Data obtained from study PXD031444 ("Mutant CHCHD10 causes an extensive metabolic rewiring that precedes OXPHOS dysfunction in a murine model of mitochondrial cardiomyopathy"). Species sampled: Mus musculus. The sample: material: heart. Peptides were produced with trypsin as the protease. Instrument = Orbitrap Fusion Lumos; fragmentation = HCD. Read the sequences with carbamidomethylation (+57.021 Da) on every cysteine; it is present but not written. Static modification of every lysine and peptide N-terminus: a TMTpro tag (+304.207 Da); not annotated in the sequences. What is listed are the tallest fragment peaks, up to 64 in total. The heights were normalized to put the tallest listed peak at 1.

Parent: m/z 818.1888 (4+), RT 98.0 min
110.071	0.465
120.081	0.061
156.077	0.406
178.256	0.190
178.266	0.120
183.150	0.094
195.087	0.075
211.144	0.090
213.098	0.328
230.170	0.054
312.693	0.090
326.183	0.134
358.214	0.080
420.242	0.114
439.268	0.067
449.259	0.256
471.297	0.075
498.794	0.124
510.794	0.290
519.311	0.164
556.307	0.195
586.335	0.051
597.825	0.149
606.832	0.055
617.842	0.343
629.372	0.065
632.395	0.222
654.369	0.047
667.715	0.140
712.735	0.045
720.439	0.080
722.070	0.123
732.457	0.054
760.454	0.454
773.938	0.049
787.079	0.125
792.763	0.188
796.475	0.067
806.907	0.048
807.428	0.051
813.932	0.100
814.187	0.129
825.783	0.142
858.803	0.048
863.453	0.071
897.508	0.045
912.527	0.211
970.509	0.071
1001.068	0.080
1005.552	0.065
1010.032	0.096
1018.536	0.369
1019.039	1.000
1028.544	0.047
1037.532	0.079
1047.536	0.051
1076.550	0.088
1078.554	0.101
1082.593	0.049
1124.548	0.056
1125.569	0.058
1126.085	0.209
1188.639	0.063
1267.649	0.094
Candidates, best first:
#1 YRIPADVDPLTITSSLSSDGVLTVNGPR plus a sodium ion in place of a proton (+21.982 Da), site not determined (0.40)
Peaks accounted for:
912.527	y9
1018.536	y20(2+)
312.693	b2(2+)
510.794	b6(2+)
617.842	b8(2+)
1010.032	y20-NH3(2+)
720.439	b3-NH3
813.932	precursor-NH3(4+)
814.187	precursor-NH3(4+)+i